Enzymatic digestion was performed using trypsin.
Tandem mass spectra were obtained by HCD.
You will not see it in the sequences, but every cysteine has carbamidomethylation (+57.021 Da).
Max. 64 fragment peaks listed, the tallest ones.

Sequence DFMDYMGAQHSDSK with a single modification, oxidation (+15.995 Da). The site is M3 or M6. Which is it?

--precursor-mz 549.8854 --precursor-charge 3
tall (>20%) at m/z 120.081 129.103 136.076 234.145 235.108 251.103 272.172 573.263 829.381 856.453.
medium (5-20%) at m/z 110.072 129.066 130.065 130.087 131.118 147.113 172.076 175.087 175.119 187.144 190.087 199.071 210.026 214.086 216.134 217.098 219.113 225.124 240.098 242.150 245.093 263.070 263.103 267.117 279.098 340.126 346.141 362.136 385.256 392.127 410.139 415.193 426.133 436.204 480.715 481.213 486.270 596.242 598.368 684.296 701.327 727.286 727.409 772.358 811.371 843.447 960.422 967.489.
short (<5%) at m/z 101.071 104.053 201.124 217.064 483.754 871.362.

Site = M3; peptide = DFM(+15.99)DYMGAQHSDSK. For b3 at 410.139, y9++ at 480.715 and y9 at 960.422, M3 gives a match and placement on M6 gives none.

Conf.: 99%
Assignments: 101.07 is Imm-Q; 104.05 is Imm-M; 110.07 is Imm-H; 120.08 is Imm-F; 129.07 is int GA; 129.10 is y1-H2O; 130.09 is y1-NH3; 136.08 is Imm-Y; 147.11 is y1; 175.09 is y3++; 216.13 is y2-H2O; 234.15 is y2; 235.11 is a2; 245.09 is b2-H2O; 251.10 is int DY-CO; 263.07 is int M(+15.99)D; 263.10 is b2; 279.10 is int DY; 340.13 is int HSD; 346.14 is b3-CH4SO; 392.13 is b3-H2O; 410.14 is b3; 415.19 is y8++; 426.13 is int M(+15.99)DY; 436.20 is y4; 480.72 is y9++; 481.21 is y9++ iso1; 573.26 is y5; 684.30 is y6-NH3; 701.33 is y6; 772.36 is y7; 811.37 is y8-H2O; 829.38 is y8; 960.42 is y9
Likely co-fragmented peptide: IQEENVIPR/2 at m/z 549.30, with 175.12 is y1; 242.15 is b2; 272.17 is y2; 385.26 is y3; 598.37 is y5; 727.41 is y6; 856.45 is y7